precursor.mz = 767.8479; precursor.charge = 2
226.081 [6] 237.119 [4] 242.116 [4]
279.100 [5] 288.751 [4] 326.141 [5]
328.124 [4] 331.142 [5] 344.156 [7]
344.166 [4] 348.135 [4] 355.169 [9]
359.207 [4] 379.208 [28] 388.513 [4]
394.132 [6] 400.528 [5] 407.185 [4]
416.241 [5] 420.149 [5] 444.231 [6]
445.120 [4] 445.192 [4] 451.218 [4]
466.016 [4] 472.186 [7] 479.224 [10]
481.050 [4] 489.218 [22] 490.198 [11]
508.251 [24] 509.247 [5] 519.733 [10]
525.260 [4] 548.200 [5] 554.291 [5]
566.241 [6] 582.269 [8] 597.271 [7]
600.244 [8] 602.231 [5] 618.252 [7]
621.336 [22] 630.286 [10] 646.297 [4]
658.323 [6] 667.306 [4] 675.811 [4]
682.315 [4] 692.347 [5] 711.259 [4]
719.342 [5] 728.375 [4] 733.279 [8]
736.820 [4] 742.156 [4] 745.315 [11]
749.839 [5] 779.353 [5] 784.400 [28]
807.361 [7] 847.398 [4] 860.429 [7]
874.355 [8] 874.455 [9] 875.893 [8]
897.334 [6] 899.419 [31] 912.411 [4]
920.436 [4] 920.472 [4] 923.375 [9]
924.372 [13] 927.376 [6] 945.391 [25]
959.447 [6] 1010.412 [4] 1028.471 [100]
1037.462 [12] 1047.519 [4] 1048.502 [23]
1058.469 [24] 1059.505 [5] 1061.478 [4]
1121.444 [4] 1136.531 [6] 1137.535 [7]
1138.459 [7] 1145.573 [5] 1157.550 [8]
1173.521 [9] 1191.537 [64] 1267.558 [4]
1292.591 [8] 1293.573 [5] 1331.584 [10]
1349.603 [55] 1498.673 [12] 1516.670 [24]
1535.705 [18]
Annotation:
- y(3), 379.208
- y(4), 508.251
- y(5), 621.336
- y(6), 784.400
- y(7), 899.419
- y(8), 1028.471
- y(9), 1191.537
- y(10), 1292.591
- y(11), 1349.603
- b(4), 344.156
- y(9)-H2O, 1173.521
- y(11)-H2O, 1331.584
- b(3)-NH3, 226.081
- b(4)-H2O, 326.141
- b(5)-H2O, 489.218
- b(5)-NH3, 490.198
- b(6)-H2O, 618.252
- b(7)-H2O, 733.279
- b(8)-NH3, 897.334
- b(9)-NH3, 1010.412
- b(10)-H2O, 1138.459
- int DY, 279.100
Ranked matches:
#1 GQGTYEDYLEGFR, probability 99%
Mods: none
Formula: C68H95N17O24
Intensity explained: 47%
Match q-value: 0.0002
Protein match: Myosin light chain 6B (MYL6B, P14649)
Residues: 139-151
Organism: Homo sapiens
Measured neutral mass: 1533.681 Da

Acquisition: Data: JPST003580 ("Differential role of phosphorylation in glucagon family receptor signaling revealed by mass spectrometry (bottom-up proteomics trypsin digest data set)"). Sample origin: Homo sapiens. Conditions of this sample: strain: FreeStyle 293-F; material: cells; treatment: glucagon (1-29); dose: 1 µM; time: 10 min. Proteins were proteolysed with trypsin.